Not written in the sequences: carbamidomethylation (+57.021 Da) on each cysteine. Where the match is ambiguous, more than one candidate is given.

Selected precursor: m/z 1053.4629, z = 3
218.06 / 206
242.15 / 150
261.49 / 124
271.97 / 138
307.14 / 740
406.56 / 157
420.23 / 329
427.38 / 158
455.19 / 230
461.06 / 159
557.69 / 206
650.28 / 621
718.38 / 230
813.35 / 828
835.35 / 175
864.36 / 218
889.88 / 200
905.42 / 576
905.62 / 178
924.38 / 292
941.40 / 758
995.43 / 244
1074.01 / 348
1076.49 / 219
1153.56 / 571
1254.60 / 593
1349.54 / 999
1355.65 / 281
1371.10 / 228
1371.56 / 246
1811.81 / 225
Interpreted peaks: y2 (307.14), y3 (420.23), y5 (650.28), y6 (813.35), y7 (941.40), y9 (1153.56), y10 (1254.60), y11 (1355.65), y16++ (905.42), y24++ (1371.10), b2 (218.06), b12 (1349.54), y7-NH3 (924.38), LQ internal (242.15), PNAGD internal (455.19)
Shortlist:
1. GCSLNNCAAHYTPNAGDTTVLQYDDICK | high
Modifications: only the fixed ones
Formula: C130H200N38O48S3
Monoisotopic mass: 3157.3539 Da
Error: +4.1 ppm
Share of listed intensity explained: 70%
Organism: Homo sapiens

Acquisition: Taxonomy: Homo sapiens. Recorded for this sample: material: peripheral blood mononuclear cell nuclear extract; treatment: none (nuclear proteome); extract: nuclear extract, FASP digest; method: label-free, SAX fractionation; fraction: SAX pH 4. Method used for fragmentation: HCD.